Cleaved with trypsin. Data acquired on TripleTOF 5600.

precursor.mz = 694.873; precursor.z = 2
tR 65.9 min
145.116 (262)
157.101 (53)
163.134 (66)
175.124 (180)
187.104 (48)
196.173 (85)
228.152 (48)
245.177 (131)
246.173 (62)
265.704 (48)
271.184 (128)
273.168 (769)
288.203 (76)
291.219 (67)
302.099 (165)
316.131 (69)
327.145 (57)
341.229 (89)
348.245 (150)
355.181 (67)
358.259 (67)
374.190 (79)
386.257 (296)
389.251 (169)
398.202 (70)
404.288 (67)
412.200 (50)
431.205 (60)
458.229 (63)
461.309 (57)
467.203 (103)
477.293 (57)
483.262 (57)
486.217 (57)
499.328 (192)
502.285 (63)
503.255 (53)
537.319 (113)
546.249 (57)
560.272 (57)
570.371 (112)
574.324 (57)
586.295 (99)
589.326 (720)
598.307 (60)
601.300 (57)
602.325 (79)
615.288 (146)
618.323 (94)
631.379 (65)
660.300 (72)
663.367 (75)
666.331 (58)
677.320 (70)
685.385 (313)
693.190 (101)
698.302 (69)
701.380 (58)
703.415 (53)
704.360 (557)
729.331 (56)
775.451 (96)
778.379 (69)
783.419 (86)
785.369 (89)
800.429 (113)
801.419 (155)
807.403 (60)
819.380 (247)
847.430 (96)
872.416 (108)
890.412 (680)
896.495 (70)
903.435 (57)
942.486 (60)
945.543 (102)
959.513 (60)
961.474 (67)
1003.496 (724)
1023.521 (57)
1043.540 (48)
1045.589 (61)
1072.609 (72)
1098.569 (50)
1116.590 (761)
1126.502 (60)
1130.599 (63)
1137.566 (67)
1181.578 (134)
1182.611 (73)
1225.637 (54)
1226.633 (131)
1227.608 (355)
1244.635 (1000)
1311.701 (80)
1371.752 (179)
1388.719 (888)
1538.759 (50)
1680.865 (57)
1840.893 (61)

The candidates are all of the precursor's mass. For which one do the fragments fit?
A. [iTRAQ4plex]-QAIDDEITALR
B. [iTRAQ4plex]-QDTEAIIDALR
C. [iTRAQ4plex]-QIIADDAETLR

Result: C, [iTRAQ4plex]-QIIADDAETLR. Matches (b and y ions) = 3 for A, 3 for B and 13 for C.

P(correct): 99%
Peak identities: 245.18 is a1, 273.17 is b1, 288.20 is y2, 302.10 is internal-ADD, 358.26 is a2, 386.26 is b2, 389.25 is y3, 499.33 is b3, 570.37 is b4, 589.33 is y5, 704.36 is y6, 800.43 is b6, 819.38 is y7, 872.42 is y8-H2O, 890.41 is y8, 1003.50 is y9, 1098.57 is y10-H2O, 1116.59 is y10